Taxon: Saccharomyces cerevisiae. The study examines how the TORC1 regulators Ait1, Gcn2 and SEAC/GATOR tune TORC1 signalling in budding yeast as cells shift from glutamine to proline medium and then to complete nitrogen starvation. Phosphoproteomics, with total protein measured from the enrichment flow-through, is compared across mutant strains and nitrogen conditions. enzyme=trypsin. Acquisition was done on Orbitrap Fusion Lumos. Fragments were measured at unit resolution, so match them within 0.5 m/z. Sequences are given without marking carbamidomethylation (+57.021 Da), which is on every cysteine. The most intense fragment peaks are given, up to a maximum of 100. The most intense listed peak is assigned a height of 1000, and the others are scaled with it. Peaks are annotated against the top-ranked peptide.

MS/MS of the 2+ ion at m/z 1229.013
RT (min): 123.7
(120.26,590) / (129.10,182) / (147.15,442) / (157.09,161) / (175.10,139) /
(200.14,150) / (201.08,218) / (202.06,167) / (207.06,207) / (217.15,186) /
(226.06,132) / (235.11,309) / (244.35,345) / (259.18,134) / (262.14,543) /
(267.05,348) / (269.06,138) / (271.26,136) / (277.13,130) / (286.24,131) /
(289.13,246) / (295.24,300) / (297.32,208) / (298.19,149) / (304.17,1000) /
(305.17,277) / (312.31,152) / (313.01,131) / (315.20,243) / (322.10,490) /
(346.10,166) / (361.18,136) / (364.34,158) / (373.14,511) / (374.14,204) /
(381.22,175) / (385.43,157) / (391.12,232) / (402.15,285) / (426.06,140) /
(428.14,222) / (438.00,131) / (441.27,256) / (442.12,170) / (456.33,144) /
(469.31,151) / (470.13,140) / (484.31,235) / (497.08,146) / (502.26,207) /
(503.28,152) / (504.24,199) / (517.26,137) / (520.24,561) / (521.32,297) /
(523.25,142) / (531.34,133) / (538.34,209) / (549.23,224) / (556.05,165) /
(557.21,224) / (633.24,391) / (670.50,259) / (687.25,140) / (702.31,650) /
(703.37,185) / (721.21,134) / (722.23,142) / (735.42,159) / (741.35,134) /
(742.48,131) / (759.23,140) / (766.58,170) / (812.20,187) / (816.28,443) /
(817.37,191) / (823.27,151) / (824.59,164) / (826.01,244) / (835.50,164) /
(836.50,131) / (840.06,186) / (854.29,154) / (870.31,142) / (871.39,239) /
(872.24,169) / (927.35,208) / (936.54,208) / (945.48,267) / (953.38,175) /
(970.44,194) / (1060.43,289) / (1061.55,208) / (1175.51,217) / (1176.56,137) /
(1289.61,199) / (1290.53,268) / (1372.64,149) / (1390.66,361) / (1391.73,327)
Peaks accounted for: 147.15 (y1 +K) | 262.14 (y2 +D) | 391.12 (y3 +E) | 520.24 (y4 +E) | 633.24 (y5 +I) | 175.10 (b2 +SS) | 322.10 (b3 +F) | 469.31 (b4 +F) | 870.31 (b8) | 129.10 (y1-18) | 373.14 (y3-18) | 502.26 (y4-18) | 702.31 (y6-98) | 816.28 (y7-98) | 945.48 (y8-98) | 1060.43 (y9-98) | 1175.51 (y10-98) | 1289.61 (y11-98) | 1390.66 (y12-98) | 157.09 (b2-18) | 304.17 (b3-18) | 441.27 (a4) | 120.26 (imm F) | 703.37 (y6-98 M+1) | 817.37 (y7-98 M+1) | 1061.55 (y9-98 M+1) | 1176.56 (y10-98 M+1) | 1391.73 (y12-98 M+1)
Candidates: {"SSFFSSNIVTNDDENS[+79.9663]IEEDK": "50%", "SSFFSSNLVTNDDENS[+79.9663]IEEDK": "50%"}